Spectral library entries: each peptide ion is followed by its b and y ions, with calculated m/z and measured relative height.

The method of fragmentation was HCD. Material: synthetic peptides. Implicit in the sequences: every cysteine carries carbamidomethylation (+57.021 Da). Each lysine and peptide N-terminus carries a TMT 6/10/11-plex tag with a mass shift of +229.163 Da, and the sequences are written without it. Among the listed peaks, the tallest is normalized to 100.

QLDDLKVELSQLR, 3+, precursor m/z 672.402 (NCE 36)
175.119 23 y1
288.203 3 y2
358.229 16 b1
416.262 2 y3
471.313 7 b2
503.294 4 y4
586.340 45 b3
601.377 8 y8 2+
616.378 14 y5
635.892 15 b7 2+
657.919 100 y9 2+
700.414 43 b8 2+
701.367 44 b4
715.432 34 y10 2+
745.420 9 y6
756.956 16 b9 2+
772.946 9 y11 2+
800.472 15 b10 2+
814.451 4 b5
829.488 21 y12 2+
844.489 9 y7
864.501 22 b11 2+
921.043 24 b12 2+

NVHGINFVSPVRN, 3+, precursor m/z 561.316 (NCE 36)
133.061 4 y1
243.145 3 y4 2+
289.162 2 y2
290.674 51 b3 2+
319.185 100 b4 2+
344.213 10 b1
375.727 19 b5 2+
388.230 2 y3
432.748 73 b6 2+
443.282 42 b2
485.283 19 y4
506.282 24 b7 2+
555.817 2 b8 2+
572.315 52 y5
580.340 18 b3
637.362 20 b4
671.383 31 y6
750.446 5 b5
818.452 18 y7
864.489 3 b6
932.495 22 y8
1011.557 1 b7
1045.579 1 y9
1102.600 3 y10

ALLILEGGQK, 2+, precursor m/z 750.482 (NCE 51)
301.207 100 b1
376.276 10 y1
414.291 80 b2
504.334 2 y2
527.375 39 b3
561.356 2 y3
618.377 5 y4
640.460 8 b4
747.420 1 y5
753.544 1 b5
860.504 1 y6

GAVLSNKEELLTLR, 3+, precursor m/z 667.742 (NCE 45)
175.119 100 y1
287.192 34 b1
288.203 15 y2
358.229 72 b2
389.251 12 y3
457.297 81 b3
502.335 11 y4
564.861 13 b7 2+
570.381 43 b4
615.419 31 y5
615.885 9 y8 2+
629.382 29 b8 2+
657.413 16 b5
672.906 2 y9 2+
693.903 68 b9 2+
716.422 4 y10 2+
744.461 21 y6
750.445 17 b10 2+
771.456 16 b6
772.964 4 y11 2+
806.987 4 b11 2+
822.498 2 y12 2+
858.017 2 y13 2+
873.504 11 y7
914.053 4 b13 2+
1431.837 6 y10
1544.921 3 y11

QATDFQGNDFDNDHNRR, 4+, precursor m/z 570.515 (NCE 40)
120.081 82 imm. F
175.119 19 y1
291.665 33 y4 2+
331.220 1 y2
358.229 34 b1
406.200 22 y6 2+
429.266 25 b2
445.263 1 y3
463.713 3 y7 2+
530.314 13 b3
537.247 14 y8 2+
582.322 10 y4
594.761 3 y9 2+
645.341 100 b4
651.782 2 y10 2+
680.293 15 y11 2+
792.409 9 b5
811.392 1 y6

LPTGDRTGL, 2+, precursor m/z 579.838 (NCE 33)
132.102 2 y1
189.123 7 y2
290.171 5 y3
343.254 99 b1
408.714 4 y8 2+
435.256 17 b6 2+
440.307 1 b2
446.272 27 y4
485.780 4 b7 2+
514.290 5 b8 2+
541.355 5 b3
598.376 3 b4
618.321 3 y6
713.403 17 b5
719.368 4 y7
816.421 100 y8

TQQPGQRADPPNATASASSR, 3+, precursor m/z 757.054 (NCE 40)
175.119 5 y1
262.151 1 y2
331.218 5 b1
349.183 1 y3
420.220 1 y4
459.276 8 b2
481.239 3 y10 2+
507.252 2 y5
513.288 7 b7 2+
529.765 4 y11 2+
548.807 3 b8 2+
578.289 3 y6
587.335 19 b3
606.320 100 b9 2+
654.847 3 b10 2+
679.337 3 y7
741.409 3 b5
750.374 3 y8
760.394 3 b12 2+
795.913 1 b13 2+
841.914 2 y17 2+
846.437 1 b14 2+
864.417 4 y9
869.468 3 b6
961.470 7 y10
1058.522 94 y11
1211.633 4 b9

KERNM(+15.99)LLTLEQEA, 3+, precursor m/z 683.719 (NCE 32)
219.098 10 y2
294.218 2 b1 2+
347.156 7 y3
358.739 2 b2 2+
436.790 3 b3 2+
493.811 3 b4 2+
567.329 5 b5 2+
587.428 3 b1
623.871 14 b6 2+
680.413 37 b7 2+
716.471 4 b2
730.937 92 b8 2+
787.479 57 b9 2+
852.000 100 b10 2+
916.029 30 b11 2+

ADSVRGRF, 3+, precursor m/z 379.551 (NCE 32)
166.086 7 y1
268.159 2 y4 2+
301.207 12 b1
317.693 4 y5 2+
322.187 2 y2
361.209 94 y6 2+
379.209 33 y3
379.722 5 b5 2+
416.234 100 b2
418.722 9 y7 2+
503.266 51 b3
602.335 5 b4

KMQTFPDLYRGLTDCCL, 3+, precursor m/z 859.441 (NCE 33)
132.102 6 y1
292.133 33 y2
294.218 13 b1 2+
359.738 18 b2 2+
423.767 54 b3 2+
452.163 11 y3
474.291 91 b4 2+
547.825 100 b5 2+
587.428 11 b1
596.352 3 b6 2+
653.865 72 b7 2+
710.407 19 b8 2+
718.469 5 b2
741.839 4 y12 2+
791.939 9 b9 2+
846.527 11 b3
869.989 5 b10 2+
947.575 11 b4
955.042 7 b12 2+
1005.566 3 b13 2+
1063.079 17 b14 2+
1094.643 10 b5
1143.095 5 b15 2+
1157.508 7 y9
1270.592 17 y10
1306.723 4 b7
1482.672 25 y12

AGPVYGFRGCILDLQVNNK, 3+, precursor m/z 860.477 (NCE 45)
120.081 52 imm. F
301.207 95 b1
358.229 76 b2
376.276 84 y1
455.282 23 b3
490.319 48 y2
539.306 9 b8 2+
554.350 100 b4
567.817 4 b9 2+
604.362 61 y3
647.832 8 b10 2+
703.430 28 y4
717.413 57 b5
760.916 8 b12 2+
774.435 70 b6
818.429 81 b13 2+
831.489 11 y5
874.971 6 b14 2+
921.503 34 b7
939.001 7 b15 2+
944.573 18 y6
1059.600 8 y7
1077.604 5 b8
1172.684 4 y8
1407.740 16 b11
1635.851 19 b13